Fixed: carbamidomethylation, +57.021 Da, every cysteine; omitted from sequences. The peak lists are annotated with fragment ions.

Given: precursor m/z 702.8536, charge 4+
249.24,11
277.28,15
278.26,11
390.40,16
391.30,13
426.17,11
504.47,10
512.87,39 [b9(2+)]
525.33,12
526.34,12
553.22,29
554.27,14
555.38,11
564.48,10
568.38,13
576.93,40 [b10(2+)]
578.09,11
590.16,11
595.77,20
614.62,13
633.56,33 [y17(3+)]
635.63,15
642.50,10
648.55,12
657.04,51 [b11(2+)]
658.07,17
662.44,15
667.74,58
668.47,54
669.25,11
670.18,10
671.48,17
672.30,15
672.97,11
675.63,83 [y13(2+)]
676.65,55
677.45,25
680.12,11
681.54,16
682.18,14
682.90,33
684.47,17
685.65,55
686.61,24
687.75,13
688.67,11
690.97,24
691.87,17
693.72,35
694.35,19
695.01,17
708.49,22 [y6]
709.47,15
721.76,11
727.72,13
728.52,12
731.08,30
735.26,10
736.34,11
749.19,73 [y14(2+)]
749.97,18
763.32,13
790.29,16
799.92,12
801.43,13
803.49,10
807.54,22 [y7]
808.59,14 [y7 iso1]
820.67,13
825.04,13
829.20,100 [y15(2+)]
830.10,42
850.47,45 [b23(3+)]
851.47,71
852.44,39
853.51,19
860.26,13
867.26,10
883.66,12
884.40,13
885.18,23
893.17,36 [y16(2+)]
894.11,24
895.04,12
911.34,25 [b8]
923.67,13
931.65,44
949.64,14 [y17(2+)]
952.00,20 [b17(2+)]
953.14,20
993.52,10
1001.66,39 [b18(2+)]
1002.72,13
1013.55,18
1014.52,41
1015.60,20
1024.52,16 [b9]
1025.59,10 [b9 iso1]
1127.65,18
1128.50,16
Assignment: SAWHNAPFLQCFGSGQNVVPTIHIK
How sure: 0.99
Molecular formula: C128H190N36O34S
Calculated monoisotopic mass: 2807.3966 Da
Matched intensity: 30%
Bonds covered: 9 of 24
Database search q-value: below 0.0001
Observed mass: 2807.385 Da

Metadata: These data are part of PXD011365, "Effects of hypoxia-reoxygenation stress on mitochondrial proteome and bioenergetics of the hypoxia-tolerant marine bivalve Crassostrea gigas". Organism of origin: Magallana gigas. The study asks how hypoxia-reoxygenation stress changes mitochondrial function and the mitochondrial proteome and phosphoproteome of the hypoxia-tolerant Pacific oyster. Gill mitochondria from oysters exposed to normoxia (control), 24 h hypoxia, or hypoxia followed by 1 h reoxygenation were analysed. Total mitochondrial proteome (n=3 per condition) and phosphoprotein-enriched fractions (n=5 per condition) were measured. Recorded for this sample: material: gill mitochondria; extract: phosphoprotein-enriched mitochondrial proteins. Peptides were generated by digestion with trypsin. Low-resolution MS/MS; allow 0.5 m/z on fragment masses.